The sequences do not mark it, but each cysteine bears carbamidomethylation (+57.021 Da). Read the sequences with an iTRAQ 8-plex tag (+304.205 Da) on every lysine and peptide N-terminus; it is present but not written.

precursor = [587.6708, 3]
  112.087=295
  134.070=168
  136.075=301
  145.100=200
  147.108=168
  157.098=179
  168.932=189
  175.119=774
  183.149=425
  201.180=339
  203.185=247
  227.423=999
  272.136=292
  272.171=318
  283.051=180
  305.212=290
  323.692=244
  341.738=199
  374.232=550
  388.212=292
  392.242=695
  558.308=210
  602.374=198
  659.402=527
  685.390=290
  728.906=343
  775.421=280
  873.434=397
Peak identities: 112.087 [R-NH3 immonium]; 175.119 [y1]; 272.171 [y2]; 305.212 [tag ion]; 323.692 [y5^2+]; 388.212 [y6^2+]; 392.242 [b1]; 558.308 [y4-NH3]; 602.374 [b3]; 659.402 [b4]; 685.390 [y12^2+]; 775.421 [y6]; 873.434 [y7-NH3]
Rank 1: SPLGLVDEAFRPR
ID confidence: 0.99
PTMs: only the fixed ones; Formula: C72[13C]7H129N22[15N]O22; Calculated monoisotopic mass: 1759.9888 Da; Error: +1.0 ppm; Matched intensity: 50%; Bonds covered: 7 of 12; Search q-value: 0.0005; Neutral mass: 1759.991 Da; Order taken from the database: P2-L3, L5-D7, A9-R11

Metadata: The origin of the sample is Capra hircus. Sample details: strain: Anhui white goat; material: ovary; itraq mix: prepubertal and pubertal ovaries. Proteins were subjected to digestion with trypsin. Instrument = Q Exactive HF.